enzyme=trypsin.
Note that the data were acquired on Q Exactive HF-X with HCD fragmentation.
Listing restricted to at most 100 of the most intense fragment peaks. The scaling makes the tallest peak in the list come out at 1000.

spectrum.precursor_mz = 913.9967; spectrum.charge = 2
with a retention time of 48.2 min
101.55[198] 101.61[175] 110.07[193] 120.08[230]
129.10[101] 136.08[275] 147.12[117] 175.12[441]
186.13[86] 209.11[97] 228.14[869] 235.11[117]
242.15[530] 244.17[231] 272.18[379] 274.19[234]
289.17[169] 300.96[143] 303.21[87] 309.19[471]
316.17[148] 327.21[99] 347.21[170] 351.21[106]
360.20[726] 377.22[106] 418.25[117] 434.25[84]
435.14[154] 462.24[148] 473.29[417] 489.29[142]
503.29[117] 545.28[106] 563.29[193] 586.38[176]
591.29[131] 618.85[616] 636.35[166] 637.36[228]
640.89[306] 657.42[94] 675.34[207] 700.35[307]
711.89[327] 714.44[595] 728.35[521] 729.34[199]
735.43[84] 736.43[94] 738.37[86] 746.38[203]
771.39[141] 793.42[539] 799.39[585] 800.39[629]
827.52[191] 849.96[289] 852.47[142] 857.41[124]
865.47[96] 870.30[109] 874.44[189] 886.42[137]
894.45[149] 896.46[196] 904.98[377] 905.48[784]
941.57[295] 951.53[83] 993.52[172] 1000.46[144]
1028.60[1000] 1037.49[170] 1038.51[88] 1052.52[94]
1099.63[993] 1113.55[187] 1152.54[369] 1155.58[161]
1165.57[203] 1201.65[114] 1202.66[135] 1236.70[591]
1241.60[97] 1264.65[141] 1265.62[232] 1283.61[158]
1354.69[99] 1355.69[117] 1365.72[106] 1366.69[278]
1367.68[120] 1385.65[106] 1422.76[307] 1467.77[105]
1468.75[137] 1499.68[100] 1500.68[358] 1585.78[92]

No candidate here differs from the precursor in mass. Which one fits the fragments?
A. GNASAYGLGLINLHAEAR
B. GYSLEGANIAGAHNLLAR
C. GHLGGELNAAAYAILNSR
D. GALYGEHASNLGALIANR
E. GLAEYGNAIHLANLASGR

Option D: GALYGEHASNLGALIANR. Series b and y, matched ions: 1 for A, 4 for B, 2 for C, 27 for D and 8 for E.

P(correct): 99%
Annotated peaks:
Imm-H: 110.07
Imm-Y: 136.08
y1: 175.12
int HA: 209.11
int NL: 228.14
b3: 242.15
y2: 289.17
y3: 360.20
a5: 434.25
b5: 462.24
y4: 473.29
y5: 586.38
b6: 591.29
y12^2: 618.85
y6: 657.42
a7: 700.35
y14^2: 711.89
y7: 714.44
b7: 728.35
a8: 771.39
y15^2: 793.42
b8: 799.39
y8: 827.52
y16^2: 849.96
b9: 886.42
p-H2O^2: 904.98
p-NH3^2: 905.48
y9: 941.57
b10: 1000.46
y10: 1028.60
y11: 1099.63
b11: 1113.55
y12: 1236.70
b13: 1241.60
b14: 1354.69
b14 M+1: 1355.69
y13: 1365.72
y14: 1422.76
b15: 1467.77
Likely interfering peptide: FSVQTLDYQAGDEAGVK, 2+, precursor 914.46. Ions: y1 147.12, b2 235.11, y3 303.21, y5 503.29, b5 563.29, y7 675.34, y8 746.38, y9 874.44, y11 1152.54, y12 1265.62